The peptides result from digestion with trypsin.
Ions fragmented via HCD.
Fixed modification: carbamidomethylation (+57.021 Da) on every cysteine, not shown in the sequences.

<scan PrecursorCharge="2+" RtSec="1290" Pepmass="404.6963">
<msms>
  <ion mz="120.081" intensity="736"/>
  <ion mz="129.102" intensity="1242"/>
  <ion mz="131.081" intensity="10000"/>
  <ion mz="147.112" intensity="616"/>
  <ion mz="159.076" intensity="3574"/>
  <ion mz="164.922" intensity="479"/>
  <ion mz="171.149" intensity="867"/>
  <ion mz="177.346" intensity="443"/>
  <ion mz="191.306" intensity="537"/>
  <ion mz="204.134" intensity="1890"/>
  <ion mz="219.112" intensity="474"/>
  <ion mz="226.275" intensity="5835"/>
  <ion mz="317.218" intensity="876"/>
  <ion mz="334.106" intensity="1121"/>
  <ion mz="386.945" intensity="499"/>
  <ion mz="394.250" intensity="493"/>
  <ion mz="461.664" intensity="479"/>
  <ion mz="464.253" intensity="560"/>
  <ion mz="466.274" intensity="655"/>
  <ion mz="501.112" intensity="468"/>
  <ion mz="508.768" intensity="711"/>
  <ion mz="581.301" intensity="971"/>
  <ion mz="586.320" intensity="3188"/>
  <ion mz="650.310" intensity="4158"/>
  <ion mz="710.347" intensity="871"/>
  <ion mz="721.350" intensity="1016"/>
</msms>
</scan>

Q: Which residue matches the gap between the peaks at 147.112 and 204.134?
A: Gap: 57.022 | Match: glycine (G) | Residue mass: 57.021

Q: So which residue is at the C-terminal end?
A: Lysine, written K.

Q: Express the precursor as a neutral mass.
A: It is 807.378 Da, since (m/z − 1.00728) × 2 gives that value.

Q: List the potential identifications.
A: {"SAGEM[Oxidation]LGK": "secure"}

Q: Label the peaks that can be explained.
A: 129.102: y1-H2O, 131.081: a2, 147.112: y1, 159.076: b2, 204.134: y2, 317.218: y3, 334.106: int. GEM[Oxidation], 464.253: y4, 586.320: y6-CH4SO, 650.310: y6, 721.350: y7